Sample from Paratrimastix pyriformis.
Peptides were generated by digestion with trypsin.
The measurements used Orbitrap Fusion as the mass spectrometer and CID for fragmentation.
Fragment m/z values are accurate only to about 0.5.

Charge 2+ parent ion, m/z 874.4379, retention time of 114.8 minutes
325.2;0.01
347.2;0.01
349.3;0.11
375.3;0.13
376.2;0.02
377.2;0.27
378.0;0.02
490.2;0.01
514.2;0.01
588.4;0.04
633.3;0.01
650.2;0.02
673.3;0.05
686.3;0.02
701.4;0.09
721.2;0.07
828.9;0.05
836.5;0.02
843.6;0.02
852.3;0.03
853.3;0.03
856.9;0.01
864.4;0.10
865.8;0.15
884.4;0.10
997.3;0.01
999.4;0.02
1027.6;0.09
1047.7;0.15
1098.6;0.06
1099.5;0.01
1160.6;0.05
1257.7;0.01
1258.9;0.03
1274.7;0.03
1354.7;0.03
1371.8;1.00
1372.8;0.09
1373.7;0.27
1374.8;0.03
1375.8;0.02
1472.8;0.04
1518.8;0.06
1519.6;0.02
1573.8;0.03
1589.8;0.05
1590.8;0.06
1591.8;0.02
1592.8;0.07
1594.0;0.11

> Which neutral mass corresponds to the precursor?
Take the m/z, subtract 1.00728, multiply what remains by 2, and you get 1746.861 Da.

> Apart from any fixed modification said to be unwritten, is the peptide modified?
Yes, the peptide bears a TMT 6/10/11-plex tag on the N-terminus and carbamidomethylation on C8.

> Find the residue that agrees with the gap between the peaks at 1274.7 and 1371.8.
The separation is 97.1, consistent with proline (P) at residue mass 97.1.

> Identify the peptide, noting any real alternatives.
{"(+229.16)-FPNLYYAC(+57.02)DVTR": "99%"}

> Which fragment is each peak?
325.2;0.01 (?)
347.2;0.01 (?)
349.3;0.11 (a1)
375.3;0.13 (y3)
376.2;0.02 (y3 M+1)
377.2;0.27 (b1)
378.0;0.02 (?)
490.2;0.01 (y4)
514.2;0.01 (?)
588.4;0.04 (b3)
633.3;0.01 (?)
650.2;0.02 (?)
673.3;0.05 (a4)
686.3;0.02 (y11++)
701.4;0.09 (b4)
721.2;0.07 (y6)
828.9;0.05 (?)
836.5;0.02 (a5)
843.6;0.02 (?)
852.3;0.03 (?)
853.3;0.03 (?)
856.9;0.01 (?)
864.4;0.10 (b5)
865.8;0.15 (?)
884.4;0.10 (y7)
997.3;0.01 (?)
999.4;0.02 (?)
1027.6;0.09 (b6)
1047.7;0.15 (y8)
1098.6;0.06 (b7)
1099.5;0.01 (b7 M+1)
1160.6;0.05 (y9)
1257.7;0.01 (?)
1258.9;0.03 (b8)
1274.7;0.03 (y10)
1354.7;0.03 (y11-NH3)
1371.8;1.00 (y11)
1372.8;0.09 (y11 M+1)
1373.7;0.27 (b9)
1374.8;0.03 (b9 M+1)
1375.8;0.02 (?)
1472.8;0.04 (b10)
1518.8;0.06 (?)
1519.6;0.02 (?)
1573.8;0.03 (b11)
1589.8;0.05 (?)
1590.8;0.06 (?)
1591.8;0.02 (?)
1592.8;0.07 (?)
1594.0;0.11 (?)

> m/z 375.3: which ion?
m/z 375.3 is identified as y3, representing the last 3 residues (VTR), charge 1+.

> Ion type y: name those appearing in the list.
y3, y4, y6, y7, y8, y9, y10 and y11.